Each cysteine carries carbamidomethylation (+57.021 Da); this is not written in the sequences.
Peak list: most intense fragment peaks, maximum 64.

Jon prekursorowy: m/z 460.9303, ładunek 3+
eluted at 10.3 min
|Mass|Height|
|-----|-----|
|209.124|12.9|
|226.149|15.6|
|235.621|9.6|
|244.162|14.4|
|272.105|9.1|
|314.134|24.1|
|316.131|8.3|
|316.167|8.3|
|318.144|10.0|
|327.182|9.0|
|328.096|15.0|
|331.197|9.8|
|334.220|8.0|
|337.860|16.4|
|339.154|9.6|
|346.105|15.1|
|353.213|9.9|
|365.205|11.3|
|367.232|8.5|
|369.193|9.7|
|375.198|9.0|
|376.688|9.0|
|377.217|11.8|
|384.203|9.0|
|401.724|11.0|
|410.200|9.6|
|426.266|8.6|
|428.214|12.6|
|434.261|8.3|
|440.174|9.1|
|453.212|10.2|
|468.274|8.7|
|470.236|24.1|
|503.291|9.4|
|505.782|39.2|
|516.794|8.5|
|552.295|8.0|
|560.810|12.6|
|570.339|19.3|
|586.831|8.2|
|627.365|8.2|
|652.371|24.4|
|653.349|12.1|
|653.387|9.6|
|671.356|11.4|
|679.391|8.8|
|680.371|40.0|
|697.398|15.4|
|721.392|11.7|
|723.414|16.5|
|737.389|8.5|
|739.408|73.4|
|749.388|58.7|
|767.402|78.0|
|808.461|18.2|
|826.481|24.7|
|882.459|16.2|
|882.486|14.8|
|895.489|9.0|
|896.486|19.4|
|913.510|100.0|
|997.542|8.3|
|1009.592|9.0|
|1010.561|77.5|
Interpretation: EIKPSERPLSPK, 0.90
Modified residues: none; Theoretical neutral mass: 1379.7773 Da; Protein: Rho guanine nucleotide exchange factor 6 (Arhgef6, Q8K4I3); Location: 215-226
Interpreted peaks: 244.162 = y_2 | 314.134 = internal-PSE | 331.197 = y_3 | 353.213 = b_3-H2O | 426.266 = y_4-H2O | 468.274 = b_4 | 470.236 = internal-PSER | 505.782 = y_9^2 | 516.794 = b_9-H2O^2 | 560.810 = b_10-NH3^2 | 680.371 = internal-PSERPL | 808.461 = y_7-H2O | 826.481 = y_7 | 895.489 = y_8-H2O | 896.486 = y_8-NH3 | 913.510 = y_8 | 1010.561 = y_9

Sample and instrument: The sample originates from Mus musculus. Sample details: material: spleen macrophages; health: beta-thalassemia; genotype: Hbbth3/+ (heterozygous beta1/beta2 globin deletion). The digestion used trypsin. What were the spectra measured on? timsTOF Pro 2.